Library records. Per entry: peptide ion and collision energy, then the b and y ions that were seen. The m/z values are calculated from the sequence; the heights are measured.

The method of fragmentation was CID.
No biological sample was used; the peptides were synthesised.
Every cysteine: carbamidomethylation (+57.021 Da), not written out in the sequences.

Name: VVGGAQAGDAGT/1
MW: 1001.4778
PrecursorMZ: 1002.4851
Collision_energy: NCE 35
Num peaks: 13
384.224 2 b_5
491.210 3 y_6
512.283 13 b_6
583.320 21 b_7
619.268 14 y_7
640.341 10 b_8
690.305 4 y_8
747.327 4 y_9
755.368 55 b_9
804.348 59 y_10
826.405 100 b_10
883.427 55 b_11
903.417 3 y_11

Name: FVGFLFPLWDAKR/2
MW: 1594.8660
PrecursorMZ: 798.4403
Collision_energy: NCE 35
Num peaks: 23
247.144 2 b_2
304.166 6 b_3
374.251 5 y_3
443.251 3 y_7²⁺
451.234 6 b_4
489.278 5 y_4
516.785 5 y_8²⁺
564.318 15 b_5
573.327 3 y_9²⁺
675.357 51 y_5
711.386 22 b_6
724.906 17 y_12²⁺
788.441 2 y_6
885.494 100 y_7
921.523 2 b_8
1032.562 62 y_8
1107.603 3 b_9
1145.647 22 y_9
1222.630 3 b_10
1292.715 1 y_10
1349.736 10 y_11
1421.762 2 b_12
1448.805 1 y_12

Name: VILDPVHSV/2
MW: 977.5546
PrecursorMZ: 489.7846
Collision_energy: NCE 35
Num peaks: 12
213.160 36 b_2
326.244 8 b_3
327.166 1 y_6²⁺
342.177 2 y_3
383.708 5 y_7²⁺
431.245 4 b_8²⁺
440.250 3 y_8²⁺
441.271 14 b_4
538.324 21 b_5
653.325 24 y_6
766.409 100 y_7
879.493 1 y_8

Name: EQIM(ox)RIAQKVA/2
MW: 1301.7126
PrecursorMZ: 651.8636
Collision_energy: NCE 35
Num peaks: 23
258.108 4 b_2
317.218 2 y_3
371.193 3 b_3
393.253 3 y_7²⁺
394.210 2 b_6²⁺
429.729 3 b_7²⁺
445.277 6 y_4
493.758 4 b_8²⁺
516.314 5 y_5
518.228 3 b_4
523.313 6 y_9²⁺
557.805 13 b_9²⁺
587.342 21 y_10²⁺
607.340 100 b_10²⁺
629.398 17 y_6
674.329 5 b_5
785.499 3 y_7
787.413 7 b_6
858.450 9 b_7
986.509 14 b_8
1045.619 2 y_9
1114.604 2 b_9
1173.677 2 y_10

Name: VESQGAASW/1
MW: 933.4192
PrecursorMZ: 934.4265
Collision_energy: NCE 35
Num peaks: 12
292.129 5 y_2
316.150 3 b_3
363.166 8 y_3
444.209 4 b_4
491.225 19 y_5
501.230 5 b_5
572.267 32 b_6
619.283 26 y_6
643.305 100 b_7
706.315 88 y_7
730.337 77 b_8
835.358 2 y_8

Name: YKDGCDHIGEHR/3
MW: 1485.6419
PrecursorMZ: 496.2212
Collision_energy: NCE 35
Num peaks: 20
175.119 6 y_1
292.166 12 b_2
306.167 4 y_5²⁺
312.178 25 y_2
374.696 13 y_6²⁺
407.193 5 b_3
432.210 1 y_7²⁺
438.669 13 b_7²⁺
441.220 1 y_3
512.225 1 y_8²⁺
523.722 2 b_9²⁺
540.736 23 y_9²⁺
588.243 19 b_10²⁺
598.249 100 y_10²⁺
611.326 10 y_5
656.772 10 b_11²⁺
662.297 15 y_11²⁺
739.272 5 b_6
748.385 2 y_6
876.331 5 b_7

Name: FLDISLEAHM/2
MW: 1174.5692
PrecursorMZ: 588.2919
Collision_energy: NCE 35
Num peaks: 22
261.160 30 b_2
287.117 7 y_2
300.644 9 y_5²⁺
344.160 7 y_6²⁺
358.154 15 y_3
376.187 51 b_3
400.702 5 y_7²⁺
458.216 7 y_8²⁺
487.197 68 y_4
489.271 92 b_4
513.766 18 b_9²⁺
514.758 15 y_9²⁺
576.303 24 b_5
600.281 18 y_5
687.313 85 y_6
689.387 11 b_6
800.397 30 y_7
818.429 7 b_7
889.467 3 b_8
915.424 100 y_8
1026.526 5 b_9
1028.508 6 y_9

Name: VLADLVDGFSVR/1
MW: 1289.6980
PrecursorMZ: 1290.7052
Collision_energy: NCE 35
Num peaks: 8
565.309 100 y_5
611.376 2 b_6
680.336 4 y_6
779.405 3 y_7
892.489 72 y_8
930.493 2 b_9
1007.516 7 y_9
1017.525 1 b_10

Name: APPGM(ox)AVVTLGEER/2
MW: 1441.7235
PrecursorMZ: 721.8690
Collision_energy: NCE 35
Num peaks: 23
304.162 8 y_2
323.171 2 b_4
433.204 3 y_3
470.207 6 b_5
490.226 17 y_4
541.244 9 b_6
603.310 9 y_5
637.824 82 y_12²⁺
640.312 18 b_7
686.350 100 y_13²⁺
704.357 43 y_6
739.381 12 b_8
803.426 30 y_7
840.428 4 b_9
902.494 15 y_8
953.512 8 b_10
973.531 16 y_9
1010.534 2 b_11
1120.567 4 y_10
1139.577 6 b_12
1177.588 6 y_11
1268.619 3 b_13
1274.641 65 y_12

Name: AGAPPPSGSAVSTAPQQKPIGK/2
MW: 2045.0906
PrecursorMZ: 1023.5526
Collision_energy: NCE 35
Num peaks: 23
414.271 4 y_4
542.366 1 y_5
826.952 3 y_17²⁺
875.478 9 y_18²⁺
892.452 3 b_11
895.536 13 y_8
924.005 100 y_19²⁺
959.523 8 y_20²⁺
966.573 4 y_9
979.484 3 b_12
988.034 1 y_21²⁺
1067.621 2 y_10
1080.532 1 b_13
1151.569 5 b_14
1154.653 7 y_11
1253.721 3 y_12
1324.758 2 y_13
1411.790 2 y_14
1468.812 2 y_15
1504.739 1 b_17
1632.834 3 b_18
1652.897 2 y_17
1749.949 3 y_18

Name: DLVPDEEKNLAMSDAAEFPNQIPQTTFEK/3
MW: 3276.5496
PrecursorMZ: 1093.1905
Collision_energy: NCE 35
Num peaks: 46
423.224 3 y_3
524.271 2 y_4
625.319 3 y_5
651.838 10 y_11²⁺
725.372 18 y_12²⁺
753.378 1 y_6
779.359 2 b_14²⁺
789.894 1 y_13²⁺
814.877 4 b_15²⁺
825.412 3 y_14²⁺
850.430 100 y_7
860.931 3 y_15²⁺
914.917 12 b_17²⁺
926.447 2 b_8
961.960 2 y_17²⁺
963.515 11 y_8
988.451 19 b_18²⁺
1027.480 4 y_18²⁺
1036.978 2 b_19²⁺
1040.490 1 b_9
1062.999 2 y_19²⁺
1119.541 2 y_20²⁺
1153.573 3 b_10
1158.028 12 b_21²⁺
1205.616 12 y_10
1214.570 86 b_22²⁺
1224.611 5 b_11
1263.097 2 b_23²⁺
1302.669 33 y_11
1327.126 3 b_24²⁺
1355.651 5 b_12
1369.653 2 y_24²⁺
1377.650 2 b_25²⁺
1428.174 3 b_26²⁺
1442.683 3 b_13
1449.737 12 y_12
1475.692 9 y_26²⁺
1501.708 7 b_27²⁺
1557.710 1 b_14
1566.229 2 b_28²⁺
1578.780 3 y_13
1628.747 1 b_15
1649.817 3 y_14
1699.784 2 b_16
1828.827 5 b_17
1975.895 5 b_18